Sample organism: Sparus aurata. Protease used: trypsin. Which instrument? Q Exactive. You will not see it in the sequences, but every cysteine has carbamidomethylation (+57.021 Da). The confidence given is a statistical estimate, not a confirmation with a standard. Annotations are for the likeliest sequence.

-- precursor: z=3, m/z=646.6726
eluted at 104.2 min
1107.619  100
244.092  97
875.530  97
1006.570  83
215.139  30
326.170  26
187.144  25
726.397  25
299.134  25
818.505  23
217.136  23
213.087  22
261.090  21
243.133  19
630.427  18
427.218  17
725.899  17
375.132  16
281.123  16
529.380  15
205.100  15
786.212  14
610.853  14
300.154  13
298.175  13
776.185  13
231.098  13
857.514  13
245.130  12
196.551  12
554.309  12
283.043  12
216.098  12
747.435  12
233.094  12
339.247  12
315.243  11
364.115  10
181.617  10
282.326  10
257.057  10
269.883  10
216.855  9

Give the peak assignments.
187.144 (int. TL-CO); 205.100 (int. TM-CO); 213.087 (int. ET-H2O); 215.139 (int. TL); 216.098 (a3); 217.136 (int. MI-CO); 231.098 (int. ET); 233.094 (int. TM); 243.133 (int. IE); 244.092 (b3); 245.130 (int. MI); 261.090 (int. EM); 375.132 (b4); 529.380 (y4); 554.309 (y10(2+)); 610.853 (y11(2+)); 630.427 (y5); 725.899 (y13(2+)); 726.397 (y13(2+)+i); 818.505 (y7); 857.514 (y8-H2O); 875.530 (y8); 1006.570 (y9); 1107.619 (y10)

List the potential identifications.
GGEMIETLTMGSTTLIRK [secure]

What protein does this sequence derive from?
Fatty acid-binding protein, liver-type (Q4QY75), residues 105 to 122.

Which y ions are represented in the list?
y4, y5, y7, y8, y9, y10, y11 and y13.

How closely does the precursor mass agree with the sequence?
The calculated m/z is 646.6727, so the error is -0.1 ppm.